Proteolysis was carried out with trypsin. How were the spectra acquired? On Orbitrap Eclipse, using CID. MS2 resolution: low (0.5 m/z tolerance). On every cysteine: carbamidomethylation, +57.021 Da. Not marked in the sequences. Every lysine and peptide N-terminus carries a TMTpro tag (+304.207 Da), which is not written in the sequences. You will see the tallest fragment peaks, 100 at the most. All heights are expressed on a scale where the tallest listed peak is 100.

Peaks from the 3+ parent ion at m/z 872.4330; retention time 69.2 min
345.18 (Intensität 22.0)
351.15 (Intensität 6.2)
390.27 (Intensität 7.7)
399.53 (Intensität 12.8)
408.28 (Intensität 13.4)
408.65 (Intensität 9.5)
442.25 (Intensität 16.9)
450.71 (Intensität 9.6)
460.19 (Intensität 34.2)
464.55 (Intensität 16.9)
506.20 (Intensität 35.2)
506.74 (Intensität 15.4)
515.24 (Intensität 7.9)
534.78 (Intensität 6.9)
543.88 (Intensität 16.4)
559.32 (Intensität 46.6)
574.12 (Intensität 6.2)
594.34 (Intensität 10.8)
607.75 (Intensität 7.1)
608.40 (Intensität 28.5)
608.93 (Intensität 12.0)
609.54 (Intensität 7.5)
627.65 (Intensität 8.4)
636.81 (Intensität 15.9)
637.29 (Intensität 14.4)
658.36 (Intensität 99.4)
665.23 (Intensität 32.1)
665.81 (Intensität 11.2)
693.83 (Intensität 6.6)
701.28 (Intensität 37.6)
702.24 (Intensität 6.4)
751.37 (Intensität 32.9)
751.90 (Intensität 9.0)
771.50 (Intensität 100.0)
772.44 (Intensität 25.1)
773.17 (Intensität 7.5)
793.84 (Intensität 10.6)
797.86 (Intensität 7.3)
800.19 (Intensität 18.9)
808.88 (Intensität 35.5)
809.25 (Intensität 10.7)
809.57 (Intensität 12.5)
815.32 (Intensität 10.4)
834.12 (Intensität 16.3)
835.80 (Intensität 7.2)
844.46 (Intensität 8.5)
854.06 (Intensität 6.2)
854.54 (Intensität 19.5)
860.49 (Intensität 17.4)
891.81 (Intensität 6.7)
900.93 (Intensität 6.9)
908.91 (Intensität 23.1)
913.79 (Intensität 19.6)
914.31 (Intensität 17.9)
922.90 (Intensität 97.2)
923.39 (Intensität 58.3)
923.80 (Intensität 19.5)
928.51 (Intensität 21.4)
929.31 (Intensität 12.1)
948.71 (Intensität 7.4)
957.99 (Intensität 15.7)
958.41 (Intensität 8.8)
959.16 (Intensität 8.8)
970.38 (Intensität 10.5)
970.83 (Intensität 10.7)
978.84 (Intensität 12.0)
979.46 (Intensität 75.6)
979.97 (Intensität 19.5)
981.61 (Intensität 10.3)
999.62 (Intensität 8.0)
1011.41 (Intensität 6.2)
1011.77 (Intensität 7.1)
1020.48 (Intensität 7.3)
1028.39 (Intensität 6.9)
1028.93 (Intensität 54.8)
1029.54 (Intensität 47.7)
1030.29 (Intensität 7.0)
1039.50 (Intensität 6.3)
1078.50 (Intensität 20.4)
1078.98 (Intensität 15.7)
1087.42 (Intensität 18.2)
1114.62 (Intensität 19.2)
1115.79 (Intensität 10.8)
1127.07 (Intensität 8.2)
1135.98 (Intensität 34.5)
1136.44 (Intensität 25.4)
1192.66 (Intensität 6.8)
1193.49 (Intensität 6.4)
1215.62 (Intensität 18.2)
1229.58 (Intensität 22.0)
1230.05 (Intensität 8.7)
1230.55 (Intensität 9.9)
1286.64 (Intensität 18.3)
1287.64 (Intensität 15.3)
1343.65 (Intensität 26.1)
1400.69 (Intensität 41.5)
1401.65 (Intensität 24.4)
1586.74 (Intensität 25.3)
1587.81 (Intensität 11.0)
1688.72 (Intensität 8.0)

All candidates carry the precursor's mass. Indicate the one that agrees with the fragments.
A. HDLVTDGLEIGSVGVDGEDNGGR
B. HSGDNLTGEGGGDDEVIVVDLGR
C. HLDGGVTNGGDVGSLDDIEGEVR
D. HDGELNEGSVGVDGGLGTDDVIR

Best fit: B

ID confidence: 99%
What each peak is: 771.50 (y7), 658.36 (y6), 922.90 (b16 2+), 979.46 (b17 2+), 1028.93 (b18 2+), 1029.54 (b7), 559.32 (y5), 1400.69 (y14), 701.28 (b4), 808.88 (b14 2+), 1135.98 (b20 2+), 460.19 (y4), 751.37 (b13 2+), 665.23 (b11 2+), 608.40 (b9 2+), 1343.65 (y13), 1586.74 (y16), 772.44 (y7 isotope), 1401.65 (y14 isotope), 345.18 (y3), 1229.58 (y11), 928.51 (b6), 1078.50 (b19 2+ or y22-H2O 2+), 1114.62 (y10), 1286.64 (y12), 1215.62 (b9), 1087.42 (y22 2+), 442.25 (b1), 543.88 (b8 2+), 636.81 (b10 2+), 957.99 (y19 2+), 1287.64 (y12 isotope), 408.28 (b5 2+), 1587.81 (y16 isotope), 1115.79 (y10 isotope), 793.84 (y16 2+), 970.38 (b17-H2O 2+), 815.32 (b5), 844.46 (y17 2+), 1127.07 (b20-H2O 2+), 999.62 (y9), 515.24 (b7 2+), 900.93 (y18 2+), 1192.66 (b21 2+), 693.83 (b12 2+), 702.24 (b4 isotope), 1011.41 (b7-H2O), 351.15 (b4 2+)